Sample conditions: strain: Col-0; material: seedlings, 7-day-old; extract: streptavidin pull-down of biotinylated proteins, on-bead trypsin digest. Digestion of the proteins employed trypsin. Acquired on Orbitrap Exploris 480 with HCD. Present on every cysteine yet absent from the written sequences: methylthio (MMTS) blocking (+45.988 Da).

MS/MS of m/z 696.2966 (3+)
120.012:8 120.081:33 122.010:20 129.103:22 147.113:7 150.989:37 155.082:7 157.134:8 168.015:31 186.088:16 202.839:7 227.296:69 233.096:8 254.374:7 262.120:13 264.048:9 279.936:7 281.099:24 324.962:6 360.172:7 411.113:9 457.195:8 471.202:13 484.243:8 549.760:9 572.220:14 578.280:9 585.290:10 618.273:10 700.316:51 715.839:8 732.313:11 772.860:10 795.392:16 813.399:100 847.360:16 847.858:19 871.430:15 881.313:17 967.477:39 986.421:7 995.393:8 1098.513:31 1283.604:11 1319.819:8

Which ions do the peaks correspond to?
168.015	y(1)
281.099	y(2)
585.290	b(5)
700.316	b(6)
813.399	b(7)
967.477	b(9)
484.243	b(9)(2+)
1098.513	b(10)
549.760	b(10)(2+)
578.280	b(11)(2+)
1283.604	b(12)
715.839	b(13)(2+)
772.860	b(14)(2+)
847.360	b(15)(2+)
795.392	b(7)-H2O
155.082	int(PG)
186.088	int(GQ)
262.120	int(FN)
264.048	int(NC)
457.195	int(PETE)
471.202	int(PGMGQ)
572.220	int(PETED)
618.273	int(PGMGQF)
120.081	Imm-F
847.858	b(15)(2+)+i

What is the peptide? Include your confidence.
KPETEDLPGMGQFNCLLC, 99%

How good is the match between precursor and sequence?
By calculation the m/z is 696.2973, which means an error of -1.1 ppm.